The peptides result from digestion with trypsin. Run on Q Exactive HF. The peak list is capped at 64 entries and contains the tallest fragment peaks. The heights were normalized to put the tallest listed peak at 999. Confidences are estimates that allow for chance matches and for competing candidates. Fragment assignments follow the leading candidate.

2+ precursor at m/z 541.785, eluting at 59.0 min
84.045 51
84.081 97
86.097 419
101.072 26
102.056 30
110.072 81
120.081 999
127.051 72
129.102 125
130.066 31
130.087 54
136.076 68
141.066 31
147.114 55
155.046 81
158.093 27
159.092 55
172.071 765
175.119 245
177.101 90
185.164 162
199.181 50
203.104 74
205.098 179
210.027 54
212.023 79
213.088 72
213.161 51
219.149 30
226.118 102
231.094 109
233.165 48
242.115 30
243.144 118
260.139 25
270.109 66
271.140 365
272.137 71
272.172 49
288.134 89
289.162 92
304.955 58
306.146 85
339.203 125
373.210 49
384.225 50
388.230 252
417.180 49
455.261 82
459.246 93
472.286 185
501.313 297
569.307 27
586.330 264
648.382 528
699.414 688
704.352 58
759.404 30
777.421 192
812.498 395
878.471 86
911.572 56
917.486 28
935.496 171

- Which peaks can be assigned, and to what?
  y1+	175.119
y2+	289.162
y3+	388.230
y4+	501.313
y5+	648.382
y6+	777.421
y7+	878.471
y8+	935.496
b2+	205.098
b3+	306.146
y1-NH3+	158.093
y2-NH3+	272.137
y6-H2O+	759.404
y8-H2O+	917.486
y8-H2O++	459.246
b3-H2O+	288.134
b4-H2O+	417.180
a2+	177.101
int(IV-CO)	185.164
int(IV)	213.161
imm E-H2O	84.045
imm L/I	86.097
imm E	102.056
imm F	120.081

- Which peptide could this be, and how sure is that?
  1) FGTEFIVNR - 0.99
Apparently also in the isolation window: GNVIINPLSR (2+, m/z 541.82): b2+ 172.071, b3+ 271.140, b4+ 384.225, y4+ 472.286, y5+ 586.330, y6+ 699.414, y7+ 812.498, y8+ 911.572